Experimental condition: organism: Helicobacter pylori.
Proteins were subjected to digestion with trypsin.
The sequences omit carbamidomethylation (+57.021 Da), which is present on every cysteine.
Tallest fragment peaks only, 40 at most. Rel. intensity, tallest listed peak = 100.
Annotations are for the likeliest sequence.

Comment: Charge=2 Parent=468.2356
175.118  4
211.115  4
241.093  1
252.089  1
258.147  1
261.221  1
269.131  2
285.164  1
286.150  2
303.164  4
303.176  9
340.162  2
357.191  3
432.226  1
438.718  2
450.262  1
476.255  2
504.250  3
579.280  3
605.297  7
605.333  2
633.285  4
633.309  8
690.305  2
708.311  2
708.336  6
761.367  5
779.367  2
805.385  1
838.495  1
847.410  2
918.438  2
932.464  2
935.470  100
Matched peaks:
175.12: y1
303.18: y2
432.23: y3
579.28: y4
708.34: y5
357.19: b3
504.25: b4
633.31: b5
761.37: b6
286.15: y2-NH3
847.41: y6-NH3
211.12: b2-NH3
340.16: b3-NH3
Peptide matches:
1) AREFEQR: 99%
Mods: none; Monoisotopic mass: 934.4621 Da; Bond coverage: 5 of 6; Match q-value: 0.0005; Residues the ladder does not order: A1-R2